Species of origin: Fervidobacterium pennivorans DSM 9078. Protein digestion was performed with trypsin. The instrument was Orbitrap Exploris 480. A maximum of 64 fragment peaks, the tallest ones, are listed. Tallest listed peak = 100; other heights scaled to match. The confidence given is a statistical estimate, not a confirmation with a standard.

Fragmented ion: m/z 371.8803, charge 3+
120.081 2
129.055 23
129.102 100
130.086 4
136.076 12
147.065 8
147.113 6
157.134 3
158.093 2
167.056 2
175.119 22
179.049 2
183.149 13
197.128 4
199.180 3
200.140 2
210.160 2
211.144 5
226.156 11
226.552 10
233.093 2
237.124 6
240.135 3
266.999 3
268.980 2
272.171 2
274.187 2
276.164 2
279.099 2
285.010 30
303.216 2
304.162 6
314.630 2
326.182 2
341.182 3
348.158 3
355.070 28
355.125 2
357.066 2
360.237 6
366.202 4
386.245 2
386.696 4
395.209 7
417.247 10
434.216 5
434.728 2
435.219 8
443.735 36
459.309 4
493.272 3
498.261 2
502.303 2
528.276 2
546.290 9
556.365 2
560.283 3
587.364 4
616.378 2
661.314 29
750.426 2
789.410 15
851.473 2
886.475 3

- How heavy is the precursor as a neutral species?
  (m/z − 1.00728) × 3 = 1112.619 Da.

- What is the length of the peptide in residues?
  Residue count: 9.

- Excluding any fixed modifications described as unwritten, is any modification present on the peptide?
  None.

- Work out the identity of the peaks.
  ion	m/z
y1	175.119
y2	304.162
y3	417.247
y4	546.290
y5	661.314
y6	789.410
y6^2	395.209
y7	886.475
y7^2	443.735
y8^2	493.272
y1-17	158.093
y4-18	528.276
y6-17^2	386.696
y7-18^2	434.728
y7-17^2	435.219
b2-18	210.160
b2-17	211.144
b5-17^2	276.164
prec-17^3	366.202
int. PKD	341.182

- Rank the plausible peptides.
  KVPKDEIER, 0.99
Apparently also in the isolation window: MKTYQVGKR [z=3] - y2 303.216, y3 360.237, y5 587.364, y6 750.426, y7 851.473